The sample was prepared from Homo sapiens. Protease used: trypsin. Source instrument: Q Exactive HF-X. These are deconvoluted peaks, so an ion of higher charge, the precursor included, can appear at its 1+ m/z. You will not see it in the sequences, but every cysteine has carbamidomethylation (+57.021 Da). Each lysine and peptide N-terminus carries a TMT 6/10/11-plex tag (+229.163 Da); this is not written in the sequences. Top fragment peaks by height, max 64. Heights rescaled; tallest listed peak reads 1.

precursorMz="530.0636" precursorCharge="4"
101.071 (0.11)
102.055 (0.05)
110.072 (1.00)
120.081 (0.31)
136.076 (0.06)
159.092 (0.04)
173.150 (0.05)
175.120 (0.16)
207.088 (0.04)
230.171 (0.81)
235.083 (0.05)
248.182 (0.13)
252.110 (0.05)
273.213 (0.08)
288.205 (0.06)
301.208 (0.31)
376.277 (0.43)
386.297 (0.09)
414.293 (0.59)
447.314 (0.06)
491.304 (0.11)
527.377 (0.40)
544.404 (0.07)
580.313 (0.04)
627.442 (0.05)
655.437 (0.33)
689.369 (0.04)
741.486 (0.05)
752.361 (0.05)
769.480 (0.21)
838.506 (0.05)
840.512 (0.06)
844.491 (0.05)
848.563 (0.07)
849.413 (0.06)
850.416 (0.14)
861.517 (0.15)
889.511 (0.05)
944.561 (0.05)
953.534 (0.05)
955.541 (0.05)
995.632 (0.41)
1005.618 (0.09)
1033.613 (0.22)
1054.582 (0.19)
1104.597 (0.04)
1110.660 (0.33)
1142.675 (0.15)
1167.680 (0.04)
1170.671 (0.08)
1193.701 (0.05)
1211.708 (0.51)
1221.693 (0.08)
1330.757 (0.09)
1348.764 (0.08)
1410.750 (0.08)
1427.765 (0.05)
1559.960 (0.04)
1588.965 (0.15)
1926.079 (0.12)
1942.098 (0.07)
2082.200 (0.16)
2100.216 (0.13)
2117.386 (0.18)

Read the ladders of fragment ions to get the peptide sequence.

A neutral mass of 2116.225 Da follows from the precursor at m/z 530.0636 with charge 4+.

y ladder from the C-terminus, baseline water + proton = 19.018:
y1 376.277: +357.259 = K(+229.16)
y2 491.304: +115.027 = D
y3 848.563: +357.259 = K(+229.16)
y4 995.632: +147.069 = F
y5 1110.660: +115.028 = D
y6 1211.708: +101.048 = T
y7 1348.764: +137.056 = H
From the last y ion to the intact peptide (MH+): 768.47 = an unresolved gap

b ions in order from the N-terminus, measured from a proton (1.007):
b1 301.208: +300.201 = A with the terminal +229.16
b2 414.293: +113.085 = L/I
b3 527.377: +113.084 = L/I
b4 655.437: +128.060 = Q
b5 769.480: +114.043 = N

Calculated mass 2116.225 Da; matched peptide AILQNHTDFKDK. Caveat: nothing in these steps tells L from I.

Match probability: 0.99
Peak identities: 110.072 is immonium H; 230.171 is tag ion; 414.293 is b2; 1211.708 is y6; 376.277 is y1; 995.632 is y4; 527.377 is b3; 655.437 is b4; 1110.660 is y5; 120.081 is immonium F; 301.208 is b1; 769.480 is b5; 491.304 is y2; 101.071 is immonium Q; 386.297 is a2; 1330.757 is y7-H2O; 1348.764 is y7; 273.213 is a1; 848.563 is y3; 889.511 is b6-NH3; 627.442 is a4; 741.486 is a5; 1193.701 is y6-H2O; 252.110 is int(NH); 1104.597 is b8-H2O